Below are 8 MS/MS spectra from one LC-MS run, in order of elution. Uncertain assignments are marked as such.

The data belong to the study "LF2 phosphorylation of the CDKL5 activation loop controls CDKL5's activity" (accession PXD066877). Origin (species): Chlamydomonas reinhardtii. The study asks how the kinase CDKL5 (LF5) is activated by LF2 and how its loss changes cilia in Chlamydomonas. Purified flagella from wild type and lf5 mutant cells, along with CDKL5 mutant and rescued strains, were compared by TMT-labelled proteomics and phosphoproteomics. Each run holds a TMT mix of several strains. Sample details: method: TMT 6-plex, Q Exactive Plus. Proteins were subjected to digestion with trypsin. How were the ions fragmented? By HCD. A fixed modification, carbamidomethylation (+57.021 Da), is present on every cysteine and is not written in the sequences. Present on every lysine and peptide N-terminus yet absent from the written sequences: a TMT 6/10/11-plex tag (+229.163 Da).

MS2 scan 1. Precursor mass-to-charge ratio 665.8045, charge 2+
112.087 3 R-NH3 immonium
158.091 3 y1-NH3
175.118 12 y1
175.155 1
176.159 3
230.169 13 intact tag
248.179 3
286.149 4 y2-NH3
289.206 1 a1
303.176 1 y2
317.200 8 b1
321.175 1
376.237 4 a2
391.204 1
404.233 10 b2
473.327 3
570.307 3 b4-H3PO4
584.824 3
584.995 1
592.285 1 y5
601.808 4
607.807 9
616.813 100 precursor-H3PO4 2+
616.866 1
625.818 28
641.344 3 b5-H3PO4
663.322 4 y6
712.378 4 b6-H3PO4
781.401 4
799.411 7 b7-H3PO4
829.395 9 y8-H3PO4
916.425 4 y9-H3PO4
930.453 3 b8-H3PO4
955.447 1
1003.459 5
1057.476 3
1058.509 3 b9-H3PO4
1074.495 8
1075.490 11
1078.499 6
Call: SSPS[+79.9663]AASMQR
Probability: 98%
Calculated monoisotopic mass: 1329.5951 Da | Taxon: Chlamydomonas reinhardtii | Order not fixed by the main ion series: P3-S4, A6-M8

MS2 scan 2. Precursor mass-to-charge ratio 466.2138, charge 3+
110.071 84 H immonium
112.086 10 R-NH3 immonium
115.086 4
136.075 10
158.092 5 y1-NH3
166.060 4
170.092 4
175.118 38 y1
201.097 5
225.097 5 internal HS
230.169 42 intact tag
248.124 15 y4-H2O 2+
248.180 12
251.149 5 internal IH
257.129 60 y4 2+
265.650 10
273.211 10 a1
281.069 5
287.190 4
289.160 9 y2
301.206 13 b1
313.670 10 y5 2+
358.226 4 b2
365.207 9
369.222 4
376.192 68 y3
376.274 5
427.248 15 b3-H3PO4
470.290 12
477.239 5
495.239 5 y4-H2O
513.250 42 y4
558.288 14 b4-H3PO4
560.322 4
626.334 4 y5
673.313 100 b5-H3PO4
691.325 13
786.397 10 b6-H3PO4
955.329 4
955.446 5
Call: AGS[+79.9663]MDIHSNR
Probability: 99%
Calculated monoisotopic mass: 1395.6169 Da | Taxon: Chlamydomonas reinhardtii | Order not fixed by the main ion series: S3-D5

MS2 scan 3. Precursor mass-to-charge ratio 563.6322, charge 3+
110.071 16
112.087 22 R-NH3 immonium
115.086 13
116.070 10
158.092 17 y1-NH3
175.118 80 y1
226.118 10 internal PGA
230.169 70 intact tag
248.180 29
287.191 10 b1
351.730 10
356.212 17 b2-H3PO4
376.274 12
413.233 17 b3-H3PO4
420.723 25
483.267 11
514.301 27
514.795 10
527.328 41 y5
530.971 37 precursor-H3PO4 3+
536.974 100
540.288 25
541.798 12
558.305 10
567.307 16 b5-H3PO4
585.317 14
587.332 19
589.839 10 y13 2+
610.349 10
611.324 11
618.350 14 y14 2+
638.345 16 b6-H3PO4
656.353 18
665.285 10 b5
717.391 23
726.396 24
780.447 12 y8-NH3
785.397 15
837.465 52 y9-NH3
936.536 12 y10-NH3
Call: GS[+79.9663]GPGAVGGGRPLAAR
Probability: 90%
Calculated monoisotopic mass: 1687.8722 Da | Order not fixed by the main ion series: P4-G5, A6-R11, P12-A15

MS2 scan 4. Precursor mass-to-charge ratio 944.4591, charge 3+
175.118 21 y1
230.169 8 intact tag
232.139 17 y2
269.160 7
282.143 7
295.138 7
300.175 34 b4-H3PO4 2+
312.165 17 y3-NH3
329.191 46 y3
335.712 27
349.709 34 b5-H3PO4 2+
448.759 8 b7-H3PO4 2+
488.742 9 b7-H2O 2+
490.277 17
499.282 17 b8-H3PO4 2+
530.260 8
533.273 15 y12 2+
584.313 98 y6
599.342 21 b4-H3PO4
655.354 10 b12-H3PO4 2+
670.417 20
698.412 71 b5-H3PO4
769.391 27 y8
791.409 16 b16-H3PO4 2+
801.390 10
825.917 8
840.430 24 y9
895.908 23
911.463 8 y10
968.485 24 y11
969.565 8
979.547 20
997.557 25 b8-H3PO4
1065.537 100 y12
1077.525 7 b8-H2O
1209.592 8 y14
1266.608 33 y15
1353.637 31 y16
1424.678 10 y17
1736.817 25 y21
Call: RSGS[+79.9663]VPTTPGGTASGGSPGAAGQPGTPGR
Probability: 75%
Other contenders: RS[+79.9663]GSVPTTPGGTASGGSPGAAGQPGTPGR (prob. 20%)
Taxon: Chlamydomonas reinhardtii

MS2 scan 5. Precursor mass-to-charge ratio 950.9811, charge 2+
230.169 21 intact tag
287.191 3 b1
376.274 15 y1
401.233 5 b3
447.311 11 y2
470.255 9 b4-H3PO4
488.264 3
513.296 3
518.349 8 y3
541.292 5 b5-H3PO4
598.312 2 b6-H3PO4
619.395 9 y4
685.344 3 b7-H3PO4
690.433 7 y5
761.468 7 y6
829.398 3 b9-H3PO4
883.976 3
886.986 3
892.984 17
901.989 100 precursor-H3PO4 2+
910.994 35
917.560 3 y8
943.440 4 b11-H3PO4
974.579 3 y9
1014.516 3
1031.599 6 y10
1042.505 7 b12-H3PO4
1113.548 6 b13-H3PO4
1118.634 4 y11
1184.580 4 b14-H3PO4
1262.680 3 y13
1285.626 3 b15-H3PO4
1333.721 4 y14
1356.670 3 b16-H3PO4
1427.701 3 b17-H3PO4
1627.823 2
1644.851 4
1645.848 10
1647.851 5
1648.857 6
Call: GGGS[+79.9663]AGSSGGGVAATAAK
Probability: 98%
Calculated monoisotopic mass: 1899.9457 Da | Order not fixed by the main ion series: G6-S7, G11-V12

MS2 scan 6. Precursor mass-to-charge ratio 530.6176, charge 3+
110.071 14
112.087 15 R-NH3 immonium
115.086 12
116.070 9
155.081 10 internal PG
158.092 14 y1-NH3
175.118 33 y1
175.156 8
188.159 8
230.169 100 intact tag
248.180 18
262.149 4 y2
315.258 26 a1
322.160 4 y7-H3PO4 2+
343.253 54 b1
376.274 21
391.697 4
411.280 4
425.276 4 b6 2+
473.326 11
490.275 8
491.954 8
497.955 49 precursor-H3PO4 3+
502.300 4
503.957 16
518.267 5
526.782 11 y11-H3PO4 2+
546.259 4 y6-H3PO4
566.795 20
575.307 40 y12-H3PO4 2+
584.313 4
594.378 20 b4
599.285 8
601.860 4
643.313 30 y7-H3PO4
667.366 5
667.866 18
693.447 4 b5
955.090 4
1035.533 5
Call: LPPGVRPGTGS[+79.9663]SR
Probability: 50%
Other contenders: LPPGVRPGT[+79.9663]GSSR (prob. 40%); LPPGVRPGTGSS[+79.9663]R (prob. 10%)
Taxon: Chlamydomonas reinhardtii

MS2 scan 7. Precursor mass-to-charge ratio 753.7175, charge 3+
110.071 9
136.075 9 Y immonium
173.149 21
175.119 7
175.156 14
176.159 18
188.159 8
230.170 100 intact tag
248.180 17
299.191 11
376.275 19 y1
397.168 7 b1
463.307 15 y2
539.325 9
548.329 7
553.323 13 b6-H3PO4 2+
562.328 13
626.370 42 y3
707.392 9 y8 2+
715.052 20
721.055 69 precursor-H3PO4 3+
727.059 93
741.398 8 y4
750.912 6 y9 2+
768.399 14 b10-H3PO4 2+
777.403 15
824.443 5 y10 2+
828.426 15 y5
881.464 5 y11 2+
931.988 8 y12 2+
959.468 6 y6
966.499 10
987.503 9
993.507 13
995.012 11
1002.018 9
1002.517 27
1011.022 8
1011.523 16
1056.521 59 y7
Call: S[+79.9663]TNFSKPMSDYSK
Probability: 98%
Calculated monoisotopic mass: 2258.1263 Da | Taxon: Chlamydomonas reinhardtii | Order not fixed by the main ion series: none

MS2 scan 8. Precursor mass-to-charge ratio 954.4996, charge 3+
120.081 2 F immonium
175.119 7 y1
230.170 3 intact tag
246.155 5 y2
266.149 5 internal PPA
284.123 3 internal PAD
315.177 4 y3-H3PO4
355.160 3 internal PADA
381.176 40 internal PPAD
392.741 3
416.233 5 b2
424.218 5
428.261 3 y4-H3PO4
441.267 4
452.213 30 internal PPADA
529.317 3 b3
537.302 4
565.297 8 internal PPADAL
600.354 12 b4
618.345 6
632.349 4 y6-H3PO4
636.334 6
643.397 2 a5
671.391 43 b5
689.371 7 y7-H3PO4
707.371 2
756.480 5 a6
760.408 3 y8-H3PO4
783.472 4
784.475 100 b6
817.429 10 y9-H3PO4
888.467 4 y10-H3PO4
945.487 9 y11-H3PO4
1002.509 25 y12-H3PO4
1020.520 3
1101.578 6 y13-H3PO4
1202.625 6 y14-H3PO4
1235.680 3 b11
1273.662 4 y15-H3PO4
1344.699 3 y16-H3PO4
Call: ADLAALPPADALAAATVGGAGAGGFLS[+79.9663]AR
Probability: 99%
Calculated monoisotopic mass: 2860.4687 Da | Taxon: Chlamydomonas reinhardtii | Order not fixed by the main ion series: A1-D2, P7-A11, L12-S27